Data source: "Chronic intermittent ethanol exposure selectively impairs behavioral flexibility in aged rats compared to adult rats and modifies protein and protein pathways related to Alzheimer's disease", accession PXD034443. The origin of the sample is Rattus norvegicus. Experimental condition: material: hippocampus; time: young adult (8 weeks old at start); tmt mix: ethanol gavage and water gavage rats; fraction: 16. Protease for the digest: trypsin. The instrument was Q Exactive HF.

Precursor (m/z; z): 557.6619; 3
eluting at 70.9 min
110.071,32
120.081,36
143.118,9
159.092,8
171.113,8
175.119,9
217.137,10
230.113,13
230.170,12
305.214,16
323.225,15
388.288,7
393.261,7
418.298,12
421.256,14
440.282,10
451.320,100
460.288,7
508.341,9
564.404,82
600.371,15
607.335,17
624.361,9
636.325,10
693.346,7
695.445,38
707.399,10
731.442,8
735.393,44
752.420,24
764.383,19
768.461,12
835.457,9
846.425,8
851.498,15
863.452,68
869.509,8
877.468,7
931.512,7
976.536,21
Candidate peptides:
1. VALHWQQLMLK(tmtpro), 0.99
Formula: C72[13C]7H128N18[15N]2O17S; Precursor mass error: -1.4 ppm; Bond coverage: 8 of 10; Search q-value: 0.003; Taxon: Rattus norvegicus; Observed mass: 1669.964 Da
Peak annotations:
ion	m/z
y1	451.320
y2	564.404
b7	863.452
b6	735.393
y3	695.445
H immonium	110.071
b8	976.536
b5	607.335
cleaved tag	305.214
b4	421.256
a6	707.399
a2	143.118
a7	835.457
b2	171.113
b7-NH3	846.425
W immonium	159.092
y5-NH3++	460.288
a4	393.261